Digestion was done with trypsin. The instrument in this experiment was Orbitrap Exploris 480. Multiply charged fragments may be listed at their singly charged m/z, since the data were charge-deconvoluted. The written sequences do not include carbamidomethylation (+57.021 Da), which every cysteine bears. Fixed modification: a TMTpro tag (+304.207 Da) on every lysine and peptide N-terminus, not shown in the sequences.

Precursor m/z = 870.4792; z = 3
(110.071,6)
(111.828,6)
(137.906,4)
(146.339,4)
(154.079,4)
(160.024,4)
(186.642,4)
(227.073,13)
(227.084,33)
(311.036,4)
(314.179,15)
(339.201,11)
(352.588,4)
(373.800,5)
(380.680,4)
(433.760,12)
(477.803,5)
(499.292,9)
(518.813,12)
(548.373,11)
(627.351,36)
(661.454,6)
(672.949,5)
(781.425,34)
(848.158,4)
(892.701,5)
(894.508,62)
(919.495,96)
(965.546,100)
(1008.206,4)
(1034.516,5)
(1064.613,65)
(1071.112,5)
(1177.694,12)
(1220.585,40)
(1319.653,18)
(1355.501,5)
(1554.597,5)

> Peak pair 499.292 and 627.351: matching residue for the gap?
The step is 128.059; glutamine (Q) has residue mass 128.059 and matches it.

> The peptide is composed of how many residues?
The peptide has 22 residues.

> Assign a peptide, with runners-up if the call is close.
GHQPGLAVILVGEDPASQVYVR [strong, 90%]

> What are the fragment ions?
y8 = 919.495 | y9 +D = 1034.516 | y11 +GE = 1220.585 | y12 +V = 1319.653 | b2 +GH = 499.292 | b3 +Q = 627.351 | b3^2+ = 314.179 | b5 +PG = 781.425 | b6 +L = 894.508 | b7 +A = 965.546 | b8 +V = 1064.613 | b9 +I = 1177.694 | int(PGLA) = 339.201 | Imm-H = 110.071

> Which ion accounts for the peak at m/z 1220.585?
The peak at m/z 1220.585 is the ion y11, which here means the last 11 residues (GEDPASQVYVR), charge 1+.

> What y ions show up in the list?
y8, y9, y11 and y12.

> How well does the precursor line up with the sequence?
The m/z calculates to 870.4839, so the error is -5.4 ppm.